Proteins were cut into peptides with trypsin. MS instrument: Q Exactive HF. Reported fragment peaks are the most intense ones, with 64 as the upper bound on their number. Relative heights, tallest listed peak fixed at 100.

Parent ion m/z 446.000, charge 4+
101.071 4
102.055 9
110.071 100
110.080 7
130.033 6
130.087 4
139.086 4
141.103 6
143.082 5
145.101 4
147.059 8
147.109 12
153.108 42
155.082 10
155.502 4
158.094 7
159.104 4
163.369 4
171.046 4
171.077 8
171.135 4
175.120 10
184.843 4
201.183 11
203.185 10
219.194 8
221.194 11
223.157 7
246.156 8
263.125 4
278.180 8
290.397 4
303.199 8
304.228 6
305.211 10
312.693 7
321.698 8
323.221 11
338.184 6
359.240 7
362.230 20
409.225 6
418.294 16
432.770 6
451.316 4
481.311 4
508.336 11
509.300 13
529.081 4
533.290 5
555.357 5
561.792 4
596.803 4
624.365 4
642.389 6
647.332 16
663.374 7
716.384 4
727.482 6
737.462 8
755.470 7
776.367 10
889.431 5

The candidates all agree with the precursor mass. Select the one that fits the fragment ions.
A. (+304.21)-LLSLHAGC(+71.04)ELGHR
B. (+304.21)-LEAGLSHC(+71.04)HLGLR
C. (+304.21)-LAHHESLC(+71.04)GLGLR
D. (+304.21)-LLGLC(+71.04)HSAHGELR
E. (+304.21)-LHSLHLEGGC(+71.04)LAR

E = (+304.21)-LHSLHLEGGC(+71.04)LAR. Looking at matched b and y ions, we get 2 for A, 2 for B, 2 for C, 2 for D and 12 for E.

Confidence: 0.90
Peak labels:
102.055: immonium E
110.071: immonium H
158.094: y1-NH3
175.120: y1
246.156: y2
278.180: b2++
305.211: whole tag
312.693: b3-H2O++
321.698: b3++
338.184: int(HSL)
359.240: y3
418.294: b1
533.290: y4
555.357: b2
561.792: y10-NH3++
624.365: b3-H2O
642.389: b3
647.332: y6
727.482: a4
737.462: b4-H2O
755.470: b4
776.367: y7